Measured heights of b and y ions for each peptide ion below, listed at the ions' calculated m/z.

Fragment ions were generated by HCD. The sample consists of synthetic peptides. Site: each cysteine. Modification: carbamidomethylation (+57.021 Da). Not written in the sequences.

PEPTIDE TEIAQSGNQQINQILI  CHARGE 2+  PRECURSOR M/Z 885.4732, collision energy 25
231.098[79.0] b2+
245.186[100.0] y2+
344.182[73.7] b3+
358.270[7.9] y3+
415.219[60.5] b4+
486.329[7.9] y4+
543.277[65.8] b5+
600.372[15.8] y5+
630.309[29.0] b6+
801.374[13.2] b8+
929.432[31.6] b9+
1057.491[39.5] b10+
1170.575[60.5] b11+
1284.618[26.3] b12+
1412.676[47.4] b13+
1525.760[21.1] b14+

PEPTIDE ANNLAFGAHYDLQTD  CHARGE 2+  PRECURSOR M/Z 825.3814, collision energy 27
134.045[19.0] y1+
186.087[33.3] b2+
235.092[100.0] y2+
300.130[76.2] b3+
413.214[38.1] b4+
484.251[19.0] b5+
631.320[28.6] b6+
758.863[19.0] b14++
759.378[14.3] b8+
1019.443[33.3] y9+
1166.511[38.1] y10+
1237.548[61.9] y11+
1287.612[28.6] b12+

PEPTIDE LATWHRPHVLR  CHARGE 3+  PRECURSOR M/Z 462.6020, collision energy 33
175.119[27.0] y1+
185.128[20.0] b2+
262.669[2.0] y4++
286.176[4.0] b3+
288.203[3.0] y2+
311.195[3.0] y5++
387.271[3.0] y3+
389.246[13.0] y6++
457.775[77.0] y7++
500.267[1.0] b8++
524.330[2.0] y4+
550.815[50.0] y8++
601.339[100.0] y9++
606.343[4.0] b10++
621.383[25.0] y5+
636.857[77.0] y10++
1098.596[1.0] b9+

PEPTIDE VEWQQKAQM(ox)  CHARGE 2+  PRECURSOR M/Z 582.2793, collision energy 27
166.053[57.0] y1+
229.118[75.0] b2+
294.112[13.0] y2+
365.149[8.0] y3+
375.184[4.0] y6++
415.198[16.0] b3+
435.727[2.0] b7++
468.224[96.0] y7++
493.244[38.0] y4+
499.756[3.0] b8++
532.745[7.0] y8++
543.256[8.0] b4+
621.302[77.0] y5+
671.315[6.0] b5+
749.361[60.0] y6+
799.410[2.0] b6+
870.447[18.0] b7+
935.440[100.0] y7+
998.505[22.0] b8+
1064.483[9.0] y8+

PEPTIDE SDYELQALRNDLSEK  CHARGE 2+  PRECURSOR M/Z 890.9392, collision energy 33
147.113[68.2] y1+
203.066[18.2] b2+
276.155[43.2] y2+
363.187[83.0] y3+
366.130[63.6] b3+
476.271[69.3] y4+
495.172[86.4] b4+
523.285[2.3] y9++
587.315[12.5] y10++
591.298[9.1] y5+
608.256[28.4] b5+
643.857[46.6] y11++
653.307[9.1] b11++
705.341[14.8] y6+
708.378[18.2] y12++
736.315[10.2] b6+
789.910[100.0] y13++
807.352[13.6] b7+
817.886[1.1] b14++
847.423[8.0] y14++
861.442[34.1] y7+
920.436[4.5] b8+
974.527[30.7] y8+
1045.564[70.5] y9+
1076.537[13.6] b9+
1173.622[56.8] y10+
1190.580[5.7] b10+
1286.706[37.5] y11+
1305.607[88.6] b11+
1415.749[15.9] y12+
1418.691[30.7] b12+
1505.723[23.9] b13+
1578.812[3.4] y13+
1634.766[30.7] b14+

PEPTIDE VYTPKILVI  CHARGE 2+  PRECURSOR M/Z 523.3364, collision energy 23
132.102[62.0] y1+
231.170[23.0] y2+
263.139[70.0] b2+
341.747[3.0] y6++
364.187[59.0] b3+
392.271[5.0] y7++
408.255[3.0] b7++
457.789[7.0] b8++
585.433[3.0] y5+
682.486[71.0] y6+
702.419[3.0] b6+
783.534[100.0] y7+
815.503[49.0] b7+
914.571[48.0] b8+
946.597[12.0] y8+

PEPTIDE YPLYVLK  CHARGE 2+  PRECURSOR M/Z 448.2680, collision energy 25
147.113[7.0] y1+
260.197[5.0] y2+
261.123[8.0] b2+
359.265[3.0] y3+
366.736[100.0] y6++
374.207[6.0] b3+
522.329[13.0] y4+
635.413[29.0] y5+
636.339[2.0] b5+
732.465[52.0] y6+
749.423[1.0] b6+

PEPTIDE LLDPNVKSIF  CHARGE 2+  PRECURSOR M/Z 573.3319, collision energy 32
166.086[56.0] y1+
227.175[73.0] b2+
279.170[5.0] y2+
342.202[47.0] b3+
402.734[49.0] y7++
494.297[61.0] y4+
593.366[23.0] y5+
652.366[11.0] b6+
707.409[17.0] y6+
804.461[100.0] y7+
867.493[24.0] b8+
919.488[37.0] y8+
1032.572[7.0] y9+

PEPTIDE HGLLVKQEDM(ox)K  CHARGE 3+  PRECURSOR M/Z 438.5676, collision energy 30
147.113[13.0] y1+
195.088[38.0] b2+
294.148[74.0] y2+
308.172[47.0] b3+
388.742[14.0] b7++
397.689[7.0] y6++
409.175[17.0] y3+
421.256[100.0] b4+
453.264[8.0] b8++
510.777[51.0] b9++
520.324[79.0] b5+
538.218[12.0] y4+
588.818[16.0] y10++
648.419[13.0] b6+
666.276[20.0] y5+
794.371[10.0] y6+

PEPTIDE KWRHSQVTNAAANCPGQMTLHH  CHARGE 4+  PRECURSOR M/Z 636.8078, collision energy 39
136.078[5.0] y3+++
156.077[100.0] y1+
158.094[2.0] b2++
293.136[18.0] y2+
403.548[3.0] b10+++
406.220[6.0] y3+
412.220[7.0] b6++
460.724[8.0] y8++
461.754[7.0] b7++
471.283[2.0] b3+
507.267[12.0] y4+
512.278[7.0] b8++
542.264[3.0] b14+++
569.299[35.0] b9++
604.818[65.0] b10++
608.342[4.0] b4+
638.308[11.0] y5+
640.336[56.0] b11++
675.855[24.0] b12++
732.876[14.0] b13++
766.366[7.0] y6+
812.892[3.0] b14++
823.388[12.0] y7+
889.929[2.0] b16++
920.441[21.0] y8+
922.501[6.0] b7+

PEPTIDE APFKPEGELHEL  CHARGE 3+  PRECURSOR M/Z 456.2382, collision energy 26
132.102[6.7] y1+
169.097[16.7] b2+
261.145[3.3] y2+
398.203[10.0] y3+
462.227[20.0] y8++
511.287[6.7] y4+
526.275[23.3] y9++
553.785[6.7] b10++
599.809[63.3] y10++
648.335[90.0] y11++
697.352[13.3] y6+
826.394[3.3] y7+
923.447[100.0] y8+
1051.542[3.3] y9+